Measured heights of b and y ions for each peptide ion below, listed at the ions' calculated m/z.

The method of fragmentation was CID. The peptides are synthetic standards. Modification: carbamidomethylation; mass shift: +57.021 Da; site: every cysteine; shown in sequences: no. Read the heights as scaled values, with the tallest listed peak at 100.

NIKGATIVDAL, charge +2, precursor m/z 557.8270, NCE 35
(203.1390, 5) <y2>
(228.1343, 6) <b2>
(318.1660, 9) <y3>
(356.2292, 2) <b3>
(399.2476, 10) <b8++>
(413.2507, 2) <b4>
(417.2344, 11) <y4>
(444.2635, 3) <y9++>
(456.7611, 53) <b9++>
(484.2878, 13) <b5>
(492.2797, 100) <b10++>
(500.8055, 5) <y10++>
(530.3184, 7) <y5>
(585.3355, 3) <b6>
(631.3661, 4) <y6>
(698.4196, 24) <b7>
(702.4033, 5) <y7>
(759.4247, 5) <y8>
(797.4880, 32) <b8>
(887.5197, 12) <y9>
(912.5149, 18) <b9>
(983.5520, 10) <b10>

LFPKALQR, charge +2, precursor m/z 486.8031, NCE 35
(175.1190, 3) <y1>
(261.1598, 4) <b2>
(308.2005, 2) <y5++>
(356.7269, 100) <y6++>
(416.2616, 3) <y3>
(430.2610, 6) <y7++>
(615.3937, 4) <y5>
(712.4464, 27) <y6>

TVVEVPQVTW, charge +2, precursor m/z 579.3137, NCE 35
(201.1234, 2) <b2>
(205.0972, 20) <y1>
(300.1918, 2) <b3>
(306.1448, 12) <y2>
(405.2133, 3) <y3>
(429.2344, 7) <b4>
(528.3028, 73) <b5>
(533.2719, 2) <y4>
(625.3555, 2) <b6>
(630.3246, 100) <y5>
(729.3930, 5) <y6>
(753.4141, 4) <b7>
(852.4825, 18) <b8>
(858.4356, 3) <y7>
(953.5302, 22) <b9>
(957.5040, 2) <y8>

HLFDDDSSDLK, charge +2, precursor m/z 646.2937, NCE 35
(251.1503, 33) <b2>
(260.1969, 13) <y2>
(398.2187, 3) <b3>
(513.2456, 6) <b4>
(549.2878, 15) <y5>
(577.7642, 1) <y10++>
(628.2725, 11) <b5>
(664.3148, 8) <y6>
(743.2995, 12) <b6>
(779.3417, 9) <y7>
(894.3687, 17) <y8>
(1032.3905, 39) <b9>
(1041.4371, 100) <y9>
(1145.4746, 10) <b10>
(1154.5211, 18) <y10>